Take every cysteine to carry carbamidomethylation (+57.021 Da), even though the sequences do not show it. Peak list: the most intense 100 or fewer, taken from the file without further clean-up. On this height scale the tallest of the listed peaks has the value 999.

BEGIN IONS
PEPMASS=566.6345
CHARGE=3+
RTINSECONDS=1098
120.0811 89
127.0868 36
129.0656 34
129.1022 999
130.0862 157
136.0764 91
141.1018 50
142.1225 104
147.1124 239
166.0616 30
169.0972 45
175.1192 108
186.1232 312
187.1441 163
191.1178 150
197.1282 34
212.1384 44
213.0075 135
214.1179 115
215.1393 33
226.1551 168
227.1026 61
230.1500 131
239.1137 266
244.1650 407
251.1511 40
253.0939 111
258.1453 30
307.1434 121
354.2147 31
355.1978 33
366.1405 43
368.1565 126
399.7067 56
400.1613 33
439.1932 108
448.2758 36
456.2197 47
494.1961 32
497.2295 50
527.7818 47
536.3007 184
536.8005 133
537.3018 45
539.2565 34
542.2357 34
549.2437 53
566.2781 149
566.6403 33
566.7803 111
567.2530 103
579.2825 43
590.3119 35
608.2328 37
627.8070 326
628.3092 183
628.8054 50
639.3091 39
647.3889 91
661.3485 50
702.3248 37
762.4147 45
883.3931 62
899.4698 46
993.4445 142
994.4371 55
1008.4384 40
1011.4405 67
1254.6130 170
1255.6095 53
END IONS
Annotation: 120.0811 is immonium F; 129.1022 is y1-H2O+; 130.0862 is y1-NH3+; 147.1124 is y1+; 187.1441 is a2+; 197.1282 is b2-H2O+; 215.1393 is b2+; 226.1551 is y2-H2O+; 244.1650 is y2+; 354.2147 is y3-H2O+; 355.1978 is y3-NH3+; 400.1613 is int HDF; 579.2825 is y9++; 608.2328 is int PEEHD; 627.8070 is y10++; 628.3092 is y10++ iso1; 628.8054 is y10++ iso2; 647.3889 is y5+; 762.4147 is y6+; 899.4698 is y7+; 1254.6130 is y10+; 1255.6095 is y10+ iso1
Assignment: ITTKPEEHDFKQPK
Estimated probability: 0.99
Next best: -
Formula: C76H120N20O24 | Matched intensity: 46% | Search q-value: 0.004 | Protein: Chorein N-terminal domain-containing protein (DPMN_029313, A0A9D4LYH3) | Protein positions: 202-215 | Organism: Dreissena polymorpha | Observed mass: 1696.882 Da | Order not fixed by the main ion series: I1-T2, T3-K4, F10-Q12

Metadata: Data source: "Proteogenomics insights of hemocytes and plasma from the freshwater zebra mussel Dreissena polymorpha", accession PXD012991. This one is from Dreissena polymorpha. Proteolysis was carried out with trypsin. Data were collected on Q Exactive.